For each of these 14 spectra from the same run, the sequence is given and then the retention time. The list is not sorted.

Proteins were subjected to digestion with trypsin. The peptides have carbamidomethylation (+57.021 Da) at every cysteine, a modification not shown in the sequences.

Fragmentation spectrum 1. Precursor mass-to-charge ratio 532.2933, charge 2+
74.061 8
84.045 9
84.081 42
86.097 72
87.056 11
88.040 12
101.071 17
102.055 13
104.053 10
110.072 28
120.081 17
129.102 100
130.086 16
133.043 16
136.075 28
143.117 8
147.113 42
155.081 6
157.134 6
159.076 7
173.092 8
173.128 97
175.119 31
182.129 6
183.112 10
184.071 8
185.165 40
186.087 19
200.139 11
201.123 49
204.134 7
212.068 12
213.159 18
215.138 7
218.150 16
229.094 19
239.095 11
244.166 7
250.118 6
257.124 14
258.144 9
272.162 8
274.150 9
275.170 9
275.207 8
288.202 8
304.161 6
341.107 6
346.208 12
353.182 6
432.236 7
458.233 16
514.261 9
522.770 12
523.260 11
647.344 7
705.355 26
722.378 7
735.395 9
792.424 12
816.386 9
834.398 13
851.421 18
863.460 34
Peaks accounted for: 147.113 y1 | 275.207 y2 | 735.395 y6 | 792.424 y7 | 863.460 y8 | 432.236 y8^2+ | 201.123 b2 | 272.162 b3 | 129.102 y1-H2O | 130.086 y1-NH3 | 183.112 b2-H2O | 74.061 a1 | 173.128 a2 | 244.166 a3 | 84.081 imm K-NH3 | 88.040 imm D | 120.081 imm F
What it could be: {"TVAGPFTDKK": "98%"}
RT (min): 19.5

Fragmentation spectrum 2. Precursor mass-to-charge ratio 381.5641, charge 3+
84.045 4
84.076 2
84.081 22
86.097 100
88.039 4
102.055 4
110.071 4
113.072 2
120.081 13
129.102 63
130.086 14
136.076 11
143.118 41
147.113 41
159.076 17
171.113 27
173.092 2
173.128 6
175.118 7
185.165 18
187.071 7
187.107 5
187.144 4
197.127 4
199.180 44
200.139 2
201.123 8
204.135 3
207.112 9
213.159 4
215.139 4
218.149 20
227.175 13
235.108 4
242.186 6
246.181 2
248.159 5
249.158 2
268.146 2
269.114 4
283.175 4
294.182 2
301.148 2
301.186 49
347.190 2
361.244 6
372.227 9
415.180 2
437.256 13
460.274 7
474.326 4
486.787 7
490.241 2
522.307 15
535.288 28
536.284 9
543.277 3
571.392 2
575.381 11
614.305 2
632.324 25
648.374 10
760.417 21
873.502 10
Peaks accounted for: 147.113 y1 | 218.149 y2 | 347.190 y3 | 460.274 y4 | 632.324 y6 | 760.417 y7 | 873.502 y8 | 437.256 y8^2+ | 486.787 y9^2+ | 522.307 y10^2+ | 171.113 b2 | 129.102 y1-H2O | 130.086 y1-NH3 | 200.139 y2-H2O | 201.123 y2-NH3 | 143.118 a2 | 242.186 a3 | 185.165 int. VL-CO | 213.159 int. VL | 301.148 int. KGD | 415.180 int. GDLE | 84.045 imm E-H2O | 84.081 imm K-NH3 | 86.097 imm L/I | 88.039 imm D | 102.055 imm E
What it could be: {"VAVLKGDLEAK": "99%"}
RT (min): 25.9

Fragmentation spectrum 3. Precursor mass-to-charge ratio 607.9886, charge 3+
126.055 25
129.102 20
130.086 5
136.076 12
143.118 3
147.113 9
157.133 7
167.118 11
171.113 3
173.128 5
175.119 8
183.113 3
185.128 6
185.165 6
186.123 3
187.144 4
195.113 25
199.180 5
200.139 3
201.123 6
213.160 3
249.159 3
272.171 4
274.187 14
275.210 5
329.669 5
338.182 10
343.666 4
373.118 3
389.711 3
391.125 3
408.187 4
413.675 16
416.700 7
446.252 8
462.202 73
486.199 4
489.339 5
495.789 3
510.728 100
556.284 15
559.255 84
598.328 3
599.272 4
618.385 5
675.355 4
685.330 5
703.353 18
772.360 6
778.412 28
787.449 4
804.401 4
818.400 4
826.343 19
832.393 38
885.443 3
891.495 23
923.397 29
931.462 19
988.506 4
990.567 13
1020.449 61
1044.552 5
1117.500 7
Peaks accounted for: 147.113 y1 | 275.210 y2 | 489.339 y4 | 618.385 y5 | 778.412 y6 | 389.711 y6^2+ | 891.495 y7 | 446.252 y7^2+ | 990.567 y8 | 495.789 y8^2+ | 556.284 b5 | 703.353 b6 | 832.393 b7 | 416.700 b7^2+ | 931.462 b8 | 1044.552 b9 | 129.102 y1-H2O | 130.086 y1-NH3 | 343.666 b6-NH3^2+ | 408.187 b7-NH3^2+ | 675.355 a6 | 804.401 a7
What it could be: {"VRGENFEVLCETIKK": "99%"}
RT (min): 34.5

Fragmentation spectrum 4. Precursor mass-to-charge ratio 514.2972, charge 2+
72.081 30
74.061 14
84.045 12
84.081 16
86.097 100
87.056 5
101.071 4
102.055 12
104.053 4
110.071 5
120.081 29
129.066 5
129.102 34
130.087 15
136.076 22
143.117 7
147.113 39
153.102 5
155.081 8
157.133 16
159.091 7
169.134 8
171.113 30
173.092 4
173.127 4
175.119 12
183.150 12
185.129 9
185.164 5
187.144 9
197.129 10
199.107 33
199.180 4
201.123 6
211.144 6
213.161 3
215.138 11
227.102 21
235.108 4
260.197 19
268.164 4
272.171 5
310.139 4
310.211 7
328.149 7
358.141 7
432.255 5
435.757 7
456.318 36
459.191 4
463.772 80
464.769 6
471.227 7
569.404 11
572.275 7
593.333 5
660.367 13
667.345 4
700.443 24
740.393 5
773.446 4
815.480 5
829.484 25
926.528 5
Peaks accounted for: 147.113 y1 | 260.197 y2 | 456.318 y4 | 569.404 y5 | 700.443 y6 | 829.484 y7 | 926.528 y8 | 463.772 y8^2+ | 199.107 b2 | 328.149 b3 | 459.191 b4 | 572.275 b5 | 129.102 y1-H2O | 130.087 y1-NH3 | 310.139 b3-H2O | 74.061 a1 | 171.113 a2 | 169.134 int. PV-CO | 183.150 int. LP-CO | 185.164 int. VL-CO | 197.129 int. PV | 211.144 int. LP | 213.161 int. VL | 227.102 int. PE | 310.211 int. LPV | 358.141 int. PEM | 471.227 int. PEML | 667.345 int. PEMLPV | 72.081 imm V | 84.045 imm E-H2O | 84.081 imm K-NH3 | 86.097 imm L/I | 102.055 imm E | 104.053 imm M
What it could be: {"TPEMLPVLK": "99%"}
RT (min): 45.5

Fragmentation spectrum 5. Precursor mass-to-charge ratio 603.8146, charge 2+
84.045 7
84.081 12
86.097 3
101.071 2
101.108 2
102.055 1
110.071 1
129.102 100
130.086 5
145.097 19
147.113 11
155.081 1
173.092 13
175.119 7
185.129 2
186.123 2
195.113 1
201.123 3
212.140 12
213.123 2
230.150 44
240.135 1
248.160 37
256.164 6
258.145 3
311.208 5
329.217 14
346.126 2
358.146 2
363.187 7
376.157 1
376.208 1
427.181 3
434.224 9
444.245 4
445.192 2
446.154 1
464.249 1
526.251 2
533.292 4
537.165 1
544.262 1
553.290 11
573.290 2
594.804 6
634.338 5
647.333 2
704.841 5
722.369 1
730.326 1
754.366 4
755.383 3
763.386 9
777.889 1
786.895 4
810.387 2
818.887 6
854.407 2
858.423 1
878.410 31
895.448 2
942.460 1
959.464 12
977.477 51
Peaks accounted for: 147.113 y1 | 248.160 y2 | 363.187 y3 | 434.224 y4 | 533.292 y5 | 634.338 y6 | 763.386 y7 | 878.410 y8 | 977.477 y9 | 553.290 y10^2+ | 230.150 b2 | 329.217 b3 | 444.245 b4 | 573.290 b5 | 959.464 b9 | 129.102 y1-H2O | 130.086 y1-NH3 | 258.145 y5-H2O^2+ | 212.140 b2-H2O | 213.123 b2-NH3 | 311.208 b3-H2O | 594.804 parent-H2O^2+ | 201.123 int. TV | 346.126 int. DET | 445.192 int. VDET | 84.045 imm E-H2O | 84.081 imm K-NH3 | 101.108 imm K | 102.055 imm E
What it could be: {"TKVDETVADTK": "99%"}
RT (min): 14.9

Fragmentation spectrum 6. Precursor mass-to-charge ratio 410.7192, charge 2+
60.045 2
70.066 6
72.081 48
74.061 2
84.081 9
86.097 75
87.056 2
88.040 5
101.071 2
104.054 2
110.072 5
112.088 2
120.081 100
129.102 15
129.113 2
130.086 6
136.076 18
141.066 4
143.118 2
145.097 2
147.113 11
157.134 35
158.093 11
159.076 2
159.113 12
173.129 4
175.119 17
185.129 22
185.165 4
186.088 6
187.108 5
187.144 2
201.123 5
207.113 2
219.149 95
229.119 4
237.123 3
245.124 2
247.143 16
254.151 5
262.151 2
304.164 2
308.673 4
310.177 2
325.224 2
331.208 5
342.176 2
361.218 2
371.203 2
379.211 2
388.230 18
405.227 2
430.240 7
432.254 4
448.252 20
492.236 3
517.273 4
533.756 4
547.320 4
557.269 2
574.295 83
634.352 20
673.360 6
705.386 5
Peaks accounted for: 175.119 y1 | 331.208 y3 | 388.230 y4 | 517.273 y5 | 574.295 y6 | 673.360 y7 | 247.143 b2 | 304.164 b3 | 158.093 y1-NH3 | 371.203 y4-NH3 | 557.269 y6-NH3 | 219.149 a2 | 72.081 imm V | 112.088 imm R-NH3 | 120.081 imm F | 129.113 imm R
What it could be: {"FVGEGGVR": "99%"}
RT (min): 21.6

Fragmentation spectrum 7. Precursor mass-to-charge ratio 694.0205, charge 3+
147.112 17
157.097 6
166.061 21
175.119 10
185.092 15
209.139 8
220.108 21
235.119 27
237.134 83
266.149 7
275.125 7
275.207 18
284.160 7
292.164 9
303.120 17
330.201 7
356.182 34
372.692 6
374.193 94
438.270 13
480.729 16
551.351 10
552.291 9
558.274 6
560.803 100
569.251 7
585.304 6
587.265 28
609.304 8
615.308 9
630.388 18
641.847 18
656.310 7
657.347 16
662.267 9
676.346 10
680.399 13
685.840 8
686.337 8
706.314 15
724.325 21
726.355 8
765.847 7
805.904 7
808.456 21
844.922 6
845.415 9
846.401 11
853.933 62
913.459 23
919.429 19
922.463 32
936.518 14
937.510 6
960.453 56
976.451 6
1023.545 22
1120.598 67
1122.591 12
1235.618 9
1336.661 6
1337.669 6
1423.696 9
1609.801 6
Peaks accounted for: 147.112 y1 | 275.207 y2 | 438.270 y3 | 551.351 y4 | 680.399 y5 | 808.456 y6 | 936.518 y7 | 1023.545 y8 | 1120.598 y9 | 560.803 y9^2+ | 1235.618 y10 | 1336.661 y11 | 1423.696 y12 | 1609.801 y14 | 853.933 y15^2+ | 922.463 y16^2+ | 615.308 y16^3+ | 237.134 b2 | 374.193 b3 | 558.274 b5 | 657.347 b6 | 372.692 b7^2+ | 845.415 b8 | 960.453 b9 | 480.729 b9^2+ | 552.291 y9-NH3^2+ | 609.304 y10-H2O^2+ | 844.922 y15-H2O^2+ | 913.459 y16-H2O^2+ | 356.182 b3-H2O | 209.139 a2 | 157.097 int. PS-CO | 185.092 int. PS | 235.119 int. HP | 266.149 int. PSV-H2O | 275.125 int. HH | 284.160 int. PSV | 292.164 int. YK | 587.265 int. PSVSTD | 1337.669 y11 13C
What it could be: {"VHHPSVSTDPSQQELYKK": "99%"}
RT (min): 20.1

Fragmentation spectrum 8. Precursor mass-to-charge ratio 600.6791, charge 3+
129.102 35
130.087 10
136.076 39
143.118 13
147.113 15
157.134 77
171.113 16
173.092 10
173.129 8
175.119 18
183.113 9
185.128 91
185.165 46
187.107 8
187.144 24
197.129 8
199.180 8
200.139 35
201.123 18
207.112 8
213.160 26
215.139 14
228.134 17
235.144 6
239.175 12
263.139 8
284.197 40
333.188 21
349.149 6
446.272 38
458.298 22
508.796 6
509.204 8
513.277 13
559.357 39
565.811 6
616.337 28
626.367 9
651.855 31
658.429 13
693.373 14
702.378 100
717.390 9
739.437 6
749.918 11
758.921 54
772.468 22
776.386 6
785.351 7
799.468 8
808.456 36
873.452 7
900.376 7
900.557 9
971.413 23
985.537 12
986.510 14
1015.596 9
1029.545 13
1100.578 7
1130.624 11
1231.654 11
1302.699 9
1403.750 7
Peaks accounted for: 175.119 y1 | 333.188 y3 | 446.272 y4 | 559.357 y5 | 658.429 y6 | 772.468 y7 | 900.557 y8 | 1015.596 y9 | 1130.624 y10 | 565.811 y10^2+ | 1231.654 y11 | 616.337 y11^2+ | 1302.699 y12 | 651.855 y12^2+ | 1403.750 y13 | 702.378 y13^2+ | 758.921 y14^2+ | 808.456 y15^2+ | 185.128 b2 | 284.197 b3 | 693.373 y13-H2O^2+ | 749.918 y14-H2O^2+ | 157.134 a2 | 173.092 int. TA | 173.129 int. LS-CO | 183.113 int. LS-H2O | 185.165 int. LV-CO | 187.144 int. IT-CO | 197.129 int. IT-H2O | 201.123 int. LS | 213.160 int. LV | 215.139 int. IT
What it could be: {"ALVITATDDKNVILSAR": "99%"}
RT (min): 43.6

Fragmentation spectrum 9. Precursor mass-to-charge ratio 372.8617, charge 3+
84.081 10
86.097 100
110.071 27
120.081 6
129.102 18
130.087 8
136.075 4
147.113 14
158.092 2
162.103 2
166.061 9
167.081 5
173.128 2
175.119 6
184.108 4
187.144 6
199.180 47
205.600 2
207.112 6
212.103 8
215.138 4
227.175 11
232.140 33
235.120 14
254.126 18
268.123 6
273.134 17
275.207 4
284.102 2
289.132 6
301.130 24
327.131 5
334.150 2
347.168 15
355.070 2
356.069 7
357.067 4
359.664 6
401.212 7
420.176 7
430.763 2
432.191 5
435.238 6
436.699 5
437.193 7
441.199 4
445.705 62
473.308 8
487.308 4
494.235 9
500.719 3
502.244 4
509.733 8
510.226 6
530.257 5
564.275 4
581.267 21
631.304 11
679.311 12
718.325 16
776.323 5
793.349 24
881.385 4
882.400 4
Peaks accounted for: 147.113 y1 | 275.207 y2 | 435.238 y3 | 564.275 y4 | 679.311 y5 | 793.349 y6 | 445.705 y7^2+ | 502.244 y8^2+ | 227.175 b2 | 129.102 y1-H2O | 130.087 y1-NH3 | 776.323 y6-NH3 | 436.699 y7-H2O^2+ | 437.193 y7-NH3^2+ | 199.180 a2 | 184.108 int. PN-CO | 212.103 int. PN | 289.132 int. CK | 327.131 int. PND | 84.081 imm K-NH3 | 86.097 imm L/I
What it could be: {"ILPNDECKK": "99%"}
RT (min): 13.7

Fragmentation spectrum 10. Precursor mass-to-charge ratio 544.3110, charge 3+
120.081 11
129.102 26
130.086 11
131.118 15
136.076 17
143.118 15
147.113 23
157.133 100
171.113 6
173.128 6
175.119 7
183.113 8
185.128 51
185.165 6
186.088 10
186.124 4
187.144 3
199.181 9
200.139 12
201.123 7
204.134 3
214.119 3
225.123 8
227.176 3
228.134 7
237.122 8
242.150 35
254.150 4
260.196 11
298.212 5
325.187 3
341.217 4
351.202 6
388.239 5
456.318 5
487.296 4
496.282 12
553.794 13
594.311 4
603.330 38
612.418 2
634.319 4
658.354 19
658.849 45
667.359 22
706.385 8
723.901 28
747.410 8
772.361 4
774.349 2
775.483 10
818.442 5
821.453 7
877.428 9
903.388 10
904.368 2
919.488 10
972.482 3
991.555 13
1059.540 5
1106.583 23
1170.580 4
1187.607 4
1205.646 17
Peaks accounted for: 147.113 y1 | 260.196 y2 | 456.318 y4 | 612.418 y5 | 775.483 y6 | 991.555 y8 | 496.282 y8^2+ | 1106.583 y9 | 553.794 y9^2+ | 1205.646 y10 | 603.330 y10^2+ | 667.359 y11^2+ | 723.901 y12^2+ | 185.128 b2 | 298.212 b3 | 129.102 y1-H2O | 130.086 y1-NH3 | 658.354 y11-H2O^2+ | 658.849 y11-NH3^2+ | 157.133 a2 | 199.181 int. LL-CO | 200.139 int. QV-CO | 227.176 int. LL | 228.134 int. QV | 242.150 int. LQ | 341.217 int. LQV | 136.076 imm Y
What it could be: {"ALLQVDSEYRPVLK": "99%"}
Probable co-eluting peptide: GITAIQMDIK/2 at m/z 545.30, with 171.113 b2 | 634.319 y5 | 747.410 y6 | 818.442 y7 | 919.488 y8
RT (min): 43.0

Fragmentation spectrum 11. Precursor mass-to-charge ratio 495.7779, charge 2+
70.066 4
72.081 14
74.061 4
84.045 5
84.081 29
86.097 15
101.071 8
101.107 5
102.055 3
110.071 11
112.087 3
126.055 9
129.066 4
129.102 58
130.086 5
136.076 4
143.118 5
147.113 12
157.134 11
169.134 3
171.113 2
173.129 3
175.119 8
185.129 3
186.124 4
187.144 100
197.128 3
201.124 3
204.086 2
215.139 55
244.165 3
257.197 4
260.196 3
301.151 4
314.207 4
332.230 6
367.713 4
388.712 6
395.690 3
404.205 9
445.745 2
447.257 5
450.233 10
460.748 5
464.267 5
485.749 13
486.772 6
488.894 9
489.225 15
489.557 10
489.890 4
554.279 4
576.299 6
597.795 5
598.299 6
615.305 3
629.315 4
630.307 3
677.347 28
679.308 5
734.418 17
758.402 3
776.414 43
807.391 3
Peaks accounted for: 147.113 y1 | 332.230 y3 | 447.257 y4 | 576.299 y5 | 677.347 y6 | 776.414 y7 | 388.712 y7^2+ | 215.139 b2 | 314.207 b3 | 129.102 y1-H2O | 130.086 y1-NH3 | 257.197 y2-H2O | 758.402 y7-H2O | 197.128 b2-H2O | 74.061 a1 | 187.144 a2 | 486.772 parent-H2O^2+ | 173.129 int. VT-CO | 186.124 int. GK | 201.124 int. VT | 301.151 int. DGK | 72.081 imm V | 84.045 imm E-H2O | 84.081 imm K-NH3 | 86.097 imm L/I | 101.107 imm K | 102.055 imm E
What it could be: {"TLVTEDGKK": "99%"}
RT (min): 11.7

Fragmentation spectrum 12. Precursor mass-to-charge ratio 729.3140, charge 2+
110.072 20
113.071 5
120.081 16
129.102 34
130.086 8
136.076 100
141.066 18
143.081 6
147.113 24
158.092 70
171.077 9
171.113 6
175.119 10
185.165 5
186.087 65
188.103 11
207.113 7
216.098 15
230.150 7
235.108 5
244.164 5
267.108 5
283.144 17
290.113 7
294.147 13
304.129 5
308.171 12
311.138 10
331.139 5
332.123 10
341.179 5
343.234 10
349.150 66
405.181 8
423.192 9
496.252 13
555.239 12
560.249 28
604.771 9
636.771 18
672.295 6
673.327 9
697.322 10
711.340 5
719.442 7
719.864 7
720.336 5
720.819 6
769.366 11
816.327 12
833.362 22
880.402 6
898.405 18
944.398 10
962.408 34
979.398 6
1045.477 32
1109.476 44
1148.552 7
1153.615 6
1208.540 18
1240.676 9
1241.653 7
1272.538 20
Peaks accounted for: 147.113 y1 | 294.147 y2 | 423.192 y3 | 560.249 y4 | 673.327 y5 | 833.362 y6 | 962.408 y7 | 1109.476 y8 | 555.239 y8^2+ | 1272.538 y9 | 636.771 y9^2+ | 672.295 y10^2+ | 186.087 b2 | 349.150 b3 | 129.102 y1-H2O | 130.086 y1-NH3 | 230.150 y2-CH4SO | 405.181 y3-H2O | 496.252 y4-CH4SO | 769.366 y6-CH4SO | 816.327 y6-NH3 | 898.405 y7-CH4SO | 944.398 y7-H2O | 1045.477 y8-CH4SO | 1208.540 y9-CH4SO | 604.771 y9-CH4SO^2+ | 331.139 b3-H2O | 332.123 b3-NH3 | 158.092 a2 | 207.113 int. AY-CO | 235.108 int. AY | 267.108 int. HE | 283.144 int. YF-CO | 311.138 int. YF | 110.072 imm H | 120.081 imm F | 136.076 imm Y
What it could be: {"NAYFECIHEM(+15.99)K": "99%"}
RT (min): 27.7

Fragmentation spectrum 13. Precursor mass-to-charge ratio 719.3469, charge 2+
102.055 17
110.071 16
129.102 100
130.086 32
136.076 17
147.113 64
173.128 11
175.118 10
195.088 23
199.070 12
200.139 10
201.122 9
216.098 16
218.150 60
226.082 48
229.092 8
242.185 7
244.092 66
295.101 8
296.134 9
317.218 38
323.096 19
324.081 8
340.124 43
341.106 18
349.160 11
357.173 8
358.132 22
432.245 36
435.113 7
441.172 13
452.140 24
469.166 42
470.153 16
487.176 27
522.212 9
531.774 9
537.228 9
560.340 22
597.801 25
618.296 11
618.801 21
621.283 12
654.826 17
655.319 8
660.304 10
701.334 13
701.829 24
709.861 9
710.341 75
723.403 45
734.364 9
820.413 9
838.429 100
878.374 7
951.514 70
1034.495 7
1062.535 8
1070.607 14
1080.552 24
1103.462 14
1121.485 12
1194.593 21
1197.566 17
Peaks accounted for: 147.113 y1 | 218.150 y2 | 317.218 y3 | 432.245 y4 | 560.340 y5 | 723.403 y6 | 838.429 y7 | 951.514 y8 | 1080.552 y9 | 1194.593 y10 | 597.801 y10^2+ | 654.826 y11^2+ | 244.092 b2 | 358.132 b3 | 487.176 b4 | 129.102 y1-H2O | 130.086 y1-NH3 | 200.139 y2-H2O | 201.122 y2-NH3 | 820.413 y7-H2O | 531.774 y9-H2O^2+ | 226.082 b2-H2O | 340.124 b3-H2O | 341.106 b3-NH3 | 469.166 b4-H2O | 470.153 b4-NH3 | 1103.462 b9-H2O | 102.055 a1 | 216.098 a2 | 710.341 parent-H2O^2+ | 229.092 int. NN | 357.173 int. NEI | 136.076 imm Y
What it could be: {"ENNEIDYKDVAK": "99%"}
RT (min): 25.1

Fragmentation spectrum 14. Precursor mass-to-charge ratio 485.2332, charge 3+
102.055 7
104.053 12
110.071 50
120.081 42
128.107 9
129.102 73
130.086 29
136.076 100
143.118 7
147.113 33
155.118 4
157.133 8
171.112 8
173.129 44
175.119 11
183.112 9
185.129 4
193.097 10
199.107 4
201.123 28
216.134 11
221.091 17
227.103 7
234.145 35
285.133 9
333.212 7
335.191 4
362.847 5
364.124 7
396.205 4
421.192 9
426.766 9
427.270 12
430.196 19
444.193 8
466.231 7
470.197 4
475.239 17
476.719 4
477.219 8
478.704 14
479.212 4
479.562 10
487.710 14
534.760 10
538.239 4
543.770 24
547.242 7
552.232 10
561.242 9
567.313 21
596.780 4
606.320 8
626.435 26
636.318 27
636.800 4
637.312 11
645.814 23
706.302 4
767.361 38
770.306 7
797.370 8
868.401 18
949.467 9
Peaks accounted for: 147.113 y1 | 234.145 y2 | 333.212 y3 | 567.313 y5 | 396.205 y7^2+ | 949.467 y9 | 475.239 y9^2+ | 543.770 y10^2+ | 362.847 y10^3+ | 645.814 y12^2+ | 221.091 b2 | 444.193 b8^2+ | 487.710 b9^2+ | 561.242 b10^2+ | 129.102 y1-H2O | 130.086 y1-NH3 | 216.134 y2-H2O | 466.231 y9-H2O^2+ | 534.760 y10-H2O^2+ | 478.704 b9-H2O^2+ | 552.232 b10-H2O^2+ | 193.097 a2 | 479.562 parent-NH3^3+ | 285.133 int. FH | 110.071 imm H | 120.081 imm F | 136.076 imm Y
What it could be: {"YGFHGTSHSFVSK": "99%"}
RT (min): 22.0